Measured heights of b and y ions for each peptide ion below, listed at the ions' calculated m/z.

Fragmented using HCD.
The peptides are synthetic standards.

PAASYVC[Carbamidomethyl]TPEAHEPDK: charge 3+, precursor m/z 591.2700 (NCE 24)
147.11:521 y1
169.10:772 b2
240.13:390 b3
327.17:177 b4
348.67:101 y6^2
359.19:351 y3
461.72:857 y8^2
490.23:346 b5
512.24:264 y9^2
589.30:410 b6
625.29:169 y5
641.79:197 y11^2
696.33:239 y6
707.31:319 b13^2
723.32:382 y12^2
749.33:264 b7
766.84:406 y13^2
802.36:999 y14^2
837.88:567 y15^2
922.43:867 y8
1183.50:151 y10

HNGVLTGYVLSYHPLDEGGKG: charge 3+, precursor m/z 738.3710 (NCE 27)
252.11:577 b2
318.18:208 y4
408.20:236 b4
447.22:146 y5
455.22:231 y9^2
471.25:267 b9^2
521.28:158 b5
679.35:213 b7
721.36:325 b13^2
772.38:999 y8
826.43:144 b15^2
842.42:390 b8
846.92:148 y16^2
883.95:273 b16^2
903.46:168 y17^2
909.44:253 y9
941.48:387 b9
948.47:165 b17^2
981.50:368 y19^2
1005.49:339 b19^2
1038.52:300 y20^2
1054.57:117 b10
1072.51:153 y10
1159.54:250 y11
1272.62:214 y12
1304.66:148 b12
1591.78:120 y15

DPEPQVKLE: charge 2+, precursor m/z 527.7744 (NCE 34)
148.06:268 y1
213.09:849 b2
261.14:191 y2
308.69:10 y5^2
342.13:647 b3
357.21:535 y6^2
389.24:465 y3
397.71:11 b7^2
421.73:7 y7^2
439.18:12 b4
470.26:95 y8^2
488.31:227 y4
567.24:49 b5
616.37:72 y5
666.31:95 b6
713.42:999 y6
794.40:34 b7
842.46:60 y7
907.49:19 b8
939.51:3 y8

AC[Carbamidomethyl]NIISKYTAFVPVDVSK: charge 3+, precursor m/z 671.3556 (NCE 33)
147.11:155 y1
232.08:232 b2
234.14:96 y2
322.68:187 y6^2
333.21:85 y3
346.12:154 b3
372.22:19 y7^2
448.24:149 y4
459.20:133 b4
547.31:67 y5
572.29:46 b5
644.36:999 y6
677.37:25 y12^2
720.89:36 y13^2
743.43:186 y7
777.43:45 y14^2
787.41:31 b7
890.50:140 y8
891.00:29 y16^2
950.48:23 b8
961.54:95 y9
1051.52:37 b9
1062.58:82 y10
1122.56:62 b10
1225.65:46 y11
1269.63:30 b11
1353.74:16 y12
1440.77:17 y13

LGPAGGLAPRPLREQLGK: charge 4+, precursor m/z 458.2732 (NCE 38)
147.11:170 y1
159.11:89 y3^2
171.11:247 b2
204.13:96 y2
268.17:33 b3
396.22:22 b5
422.25:28 y11^3
422.26:28 y7^2
478.96:83 y13^3
497.96:262 y14^3
505.29:41 b15^3
521.64:177 y15^3
553.99:37 y16^3
574.32:35 y5
597.36:195 y10^2
632.88:277 y11^2
689.42:125 y12^2
717.93:600 y13^2
746.44:999 y14^2
781.96:862 y15^2
940.56:75 y8